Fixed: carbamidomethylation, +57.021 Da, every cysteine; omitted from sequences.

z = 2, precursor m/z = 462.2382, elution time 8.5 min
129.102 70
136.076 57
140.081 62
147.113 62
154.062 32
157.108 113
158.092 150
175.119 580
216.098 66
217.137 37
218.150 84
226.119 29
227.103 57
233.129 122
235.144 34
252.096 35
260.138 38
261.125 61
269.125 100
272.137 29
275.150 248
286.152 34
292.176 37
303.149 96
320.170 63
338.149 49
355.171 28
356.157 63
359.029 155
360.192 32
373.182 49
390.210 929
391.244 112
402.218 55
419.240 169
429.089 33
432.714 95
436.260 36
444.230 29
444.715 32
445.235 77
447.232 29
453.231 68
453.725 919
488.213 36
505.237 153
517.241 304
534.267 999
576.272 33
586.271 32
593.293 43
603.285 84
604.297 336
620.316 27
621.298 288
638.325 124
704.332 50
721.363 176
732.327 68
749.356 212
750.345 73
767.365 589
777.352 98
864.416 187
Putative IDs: {"RYVDSQR": 0.99}
Modifications: none | Chemical formula: C38H62N14O13 | Backbone bonds with an ion: 6 of 6 | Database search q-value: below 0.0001 | From protein: Flavin-containing monooxygenase 5 (Fmo5, P97872) | Stretches of unproven order: none
Peak assignments:
129.102 70 ?
136.076 57 immonium Y
140.081 62 ?
147.113 62 ?
154.062 32 ?
157.108 113 y1-H2O
158.092 150 y1-NH3
175.119 580 y1
216.098 66 int. SQ
217.137 37 ?
218.150 84 ?
226.119 29 ?
227.103 57 ?
233.129 122 ?
235.144 34 ?
252.096 35 ?
260.138 38 ?
261.125 61 ?
269.125 100 ?
272.137 29 ?
275.150 248 ?
286.152 34 y2-NH3
292.176 37 a2
303.149 96 ?
320.170 63 b2
338.149 49 ?
355.171 28 ?
356.157 63 ?
359.029 155 ?
360.192 32 ?
373.182 49 y3-NH3
390.210 929 y3
391.244 112 a3
402.218 55 b3-NH3
419.240 169 b3
429.089 33 ?
432.714 95 ?
436.260 36 ?
444.230 29 ?
444.715 32 ?
445.235 77 ?
447.232 29 ?
453.231 68 parent-H2O^2+
453.725 919 parent-NH3^2+
488.213 36 y4-NH3
505.237 153 y4
517.241 304 b4-NH3
534.267 999 b4
576.272 33 ?
586.271 32 ?
593.293 43 ?
603.285 84 b5-H2O
604.297 336 ?
620.316 27 ?
621.298 288 b5
638.325 124 ?
704.332 50 ?
721.363 176 a6
732.327 68 b6-NH3
749.356 212 b6
750.345 73 y6-NH3
767.365 589 y6
777.352 98 ?
864.416 187 ?

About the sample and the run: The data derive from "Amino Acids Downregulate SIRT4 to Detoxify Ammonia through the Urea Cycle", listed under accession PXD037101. Derived from Mus musculus. Sample conditions: material: liver; extract: carbamyl-lysine peptide immunoenrichment. enzyme=trypsin. Mass spectrometer: Orbitrap Fusion Lumos. Fragmentation method: HCD.